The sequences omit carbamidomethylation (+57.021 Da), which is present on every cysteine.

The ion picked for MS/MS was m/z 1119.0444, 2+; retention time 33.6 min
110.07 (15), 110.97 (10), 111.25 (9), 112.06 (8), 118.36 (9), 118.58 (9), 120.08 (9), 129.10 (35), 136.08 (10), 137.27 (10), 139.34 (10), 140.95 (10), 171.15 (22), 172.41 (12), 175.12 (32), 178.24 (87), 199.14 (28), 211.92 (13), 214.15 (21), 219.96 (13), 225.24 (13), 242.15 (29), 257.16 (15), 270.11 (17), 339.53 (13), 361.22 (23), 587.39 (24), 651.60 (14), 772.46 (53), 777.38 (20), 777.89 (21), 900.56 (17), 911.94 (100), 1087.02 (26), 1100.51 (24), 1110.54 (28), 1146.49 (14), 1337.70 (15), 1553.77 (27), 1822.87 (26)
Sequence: VVTDPGDSENCYKGQILSVR
Reliability: 0.90
Calculated mass: 2236.0794 Da; Bonds covered: 9 of 19; From protein: DNA-directed RNA polymerase subunit beta' (rpoC, A0A2G9IHY2); Position in protein: 1312-1331
Peak assignments:
110.07 15 ?
110.97 10 ?
111.25 9 ?
112.06 8 ?
118.36 9 ?
118.58 9 ?
120.08 9 ?
129.10 35 ?
136.08 10 Y immonium
137.27 10 ?
139.34 10 ?
140.95 10 ?
171.15 22 a(2)
172.41 12 ?
175.12 32 y(1)
178.24 87 ?
199.14 28 b(2)
211.92 13 ?
214.15 21 QI-CO internal
219.96 13 ?
225.24 13 ?
242.15 29 QI internal
257.16 15 y(2)-NH3
270.11 17 DPG internal
339.53 13 ?
361.22 23 y(3)
587.39 24 y(5)
651.60 14 ?
772.46 53 y(7)
777.38 20 y(13)²⁺
777.89 21 y(13)²⁺ isotope
900.56 17 y(8)
911.94 100 y(16)²⁺
1087.02 26 ?
1100.51 24 ?
1110.54 28 prec-NH3²⁺
1146.49 14 ?
1337.70 15 y(11)
1553.77 27 y(13)
1822.87 26 y(16)

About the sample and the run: Source species: Prevotella intermedia ATCC 25611 = DSM 20706. Recorded for this sample: strain: ATCC 25611; medium: brain-heart infusion and tryptic soy broth with hemin, vitamin K and cysteine; time: 24 h growth. Digestion: trypsin. The instrument was Orbitrap Fusion Lumos.